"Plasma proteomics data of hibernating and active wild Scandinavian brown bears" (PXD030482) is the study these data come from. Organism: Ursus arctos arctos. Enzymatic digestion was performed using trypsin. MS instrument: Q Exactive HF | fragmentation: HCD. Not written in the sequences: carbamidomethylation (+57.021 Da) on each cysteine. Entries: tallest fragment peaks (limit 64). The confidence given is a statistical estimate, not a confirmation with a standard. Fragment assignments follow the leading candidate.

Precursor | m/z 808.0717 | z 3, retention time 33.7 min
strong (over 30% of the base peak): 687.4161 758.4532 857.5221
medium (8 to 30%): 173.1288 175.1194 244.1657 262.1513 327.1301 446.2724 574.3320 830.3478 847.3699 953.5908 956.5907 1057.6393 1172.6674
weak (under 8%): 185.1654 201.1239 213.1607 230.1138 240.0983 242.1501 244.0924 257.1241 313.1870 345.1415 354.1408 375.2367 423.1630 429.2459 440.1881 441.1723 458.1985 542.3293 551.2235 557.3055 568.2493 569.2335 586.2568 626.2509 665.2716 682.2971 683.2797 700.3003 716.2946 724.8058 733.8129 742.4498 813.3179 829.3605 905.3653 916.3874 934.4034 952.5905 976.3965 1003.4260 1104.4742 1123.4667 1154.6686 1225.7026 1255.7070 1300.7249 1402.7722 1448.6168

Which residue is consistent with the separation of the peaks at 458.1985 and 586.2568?
A gap of 128.0583 fits glutamine (Q), residue mass 128.0586.

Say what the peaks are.
175.1194 [y1+] | 262.1513 [y2+] | 375.2367 [y3+] | 446.2724 [y4+] | 574.3320 [y5+] | 687.4161 [y6+] | 758.4532 [y7+] | 857.5221 [y8+] | 956.5907 [y9+] | 1057.6393 [y10+] | 1172.6674 [y11+] | 1300.7249 [y12+] | 257.1241 [b2+] | 458.1985 [b4+] | 586.2568 [b5+] | 700.3003 [b7+] | 847.3699 [b8+] | 934.4034 [b9+] | 429.2459 [y4-NH3+] | 557.3055 [y5-NH3+] | 240.0983 [b2-NH3+] | 354.1408 [b3-NH3+] | 440.1881 [b4-H2O+] | 441.1723 [b4-NH3+] | 568.2493 [b5-H2O+] | 569.2335 [b5-NH3+] | 626.2509 [b6-NH3+] | 682.2971 [b7-H2O+] | 683.2797 [b7-NH3+] | 829.3605 [b8-H2O+] | 830.3478 [b8-NH3+] | 916.3874 [b9-H2O+] | 1003.4260 [b10-H2O+] | 1104.4742 [b11-H2O+] | 1448.6168 [b14-H2O+] | 173.1288 [internal TV-CO] | 201.1239 [internal TV] | 230.1138 [internal TQ] | 242.1501 [internal LQ] | 244.0924 [internal QD] | 313.1870 [internal ALQ] | 327.1301 [internal TQD-H2O] | 345.1415 [internal TQD]

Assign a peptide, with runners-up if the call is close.
QQNSQGGFSSTQDTVVALQALSR
Chance of being right: 0.99

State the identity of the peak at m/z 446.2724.
Identity of m/z 446.2724: y4+ - the last 4 residues (ALSR), charge 1+.

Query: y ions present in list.
y1, y2, y3, y4, y5, y6, y7, y8, y9, y10, y11 and y12.

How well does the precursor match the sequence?
m/z calculated: 808.0701. Resulting error: +2.0 ppm.